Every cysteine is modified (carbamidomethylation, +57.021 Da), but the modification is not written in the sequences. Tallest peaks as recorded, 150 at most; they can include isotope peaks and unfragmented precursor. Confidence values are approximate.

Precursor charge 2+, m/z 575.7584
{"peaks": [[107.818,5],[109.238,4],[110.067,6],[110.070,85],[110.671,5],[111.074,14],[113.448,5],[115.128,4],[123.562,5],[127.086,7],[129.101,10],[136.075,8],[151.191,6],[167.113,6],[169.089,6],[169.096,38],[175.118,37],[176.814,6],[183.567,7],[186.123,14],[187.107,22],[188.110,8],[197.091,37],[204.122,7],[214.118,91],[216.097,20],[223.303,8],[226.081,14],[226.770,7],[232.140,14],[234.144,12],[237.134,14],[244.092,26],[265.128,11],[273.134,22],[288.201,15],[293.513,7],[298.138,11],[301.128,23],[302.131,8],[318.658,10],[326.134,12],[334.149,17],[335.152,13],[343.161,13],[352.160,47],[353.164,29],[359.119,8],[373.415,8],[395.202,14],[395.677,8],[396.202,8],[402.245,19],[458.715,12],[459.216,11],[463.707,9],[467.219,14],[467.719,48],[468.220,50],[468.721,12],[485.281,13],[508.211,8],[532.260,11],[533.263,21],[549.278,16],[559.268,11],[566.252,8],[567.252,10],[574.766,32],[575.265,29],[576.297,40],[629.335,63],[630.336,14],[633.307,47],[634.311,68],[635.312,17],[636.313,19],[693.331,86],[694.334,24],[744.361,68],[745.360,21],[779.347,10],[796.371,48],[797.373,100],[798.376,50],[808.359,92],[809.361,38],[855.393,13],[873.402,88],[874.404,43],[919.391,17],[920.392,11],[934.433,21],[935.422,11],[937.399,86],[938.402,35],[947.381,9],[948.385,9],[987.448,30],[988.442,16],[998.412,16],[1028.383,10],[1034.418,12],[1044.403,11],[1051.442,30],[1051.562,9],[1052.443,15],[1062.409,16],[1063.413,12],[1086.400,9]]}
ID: VNEDGSM(+15.99)NLR - 0.99
Mass error: -5.4 ppm | Cleavages seen: 9 of 9 | Source protein: Translocation and assembly module TamB C-terminal domain-containing protein (Fjoh_4592, A5FB26) | Location: 1382-1391 | Species: Flavobacterium johnsoniae | Measured neutral mass: 1149.502 Da | Stretches of unproven order: none
Peak labels: y1 (175.118) | y2 (288.201) | y3 (402.245) | y4 (549.278) | y5 (636.313) | y5 2+ (318.658) | y6 (693.331) | y7 (808.359) | y8 (937.399) | y9 (1051.442) | b2 (214.118) | b3 (343.161) | y4-CH4SO (485.281) | y6-CH4SO (629.335) | y7-CH4SO (744.361) | y7-H2O 2+ (395.677) | y8-CH4SO (873.402) | y8-H2O (919.391) | y9-CH4SO (987.448) | y9-NH3 (1034.418) | b2-NH3 (197.091) | b3-NH3 (326.134) | a2 (186.123) | int(NED) (359.119) | y6-CH4SO M+1 (630.336) | y6 M+1 (694.334) | y7-CH4SO M+1 (745.360) | y7 M+1 (809.361) | y8-CH4SO M+1 (874.404) | y8-H2O M+1 (920.392) | y8 M+1 (938.402) | y9 M+1 (1052.443)
Probable second peptide in the scan: DVHYTHYGR (2+), giving y2 (232.140) | b3 (352.160) | y3 (395.202) | y4 (532.260) | y5 (633.307) | y6 (796.371)

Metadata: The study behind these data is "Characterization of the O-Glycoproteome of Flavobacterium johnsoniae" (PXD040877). Sample: Flavobacterium johnsoniae UW101. Protein cleavage by trypsin. Data were collected on Orbitrap Fusion Lumos.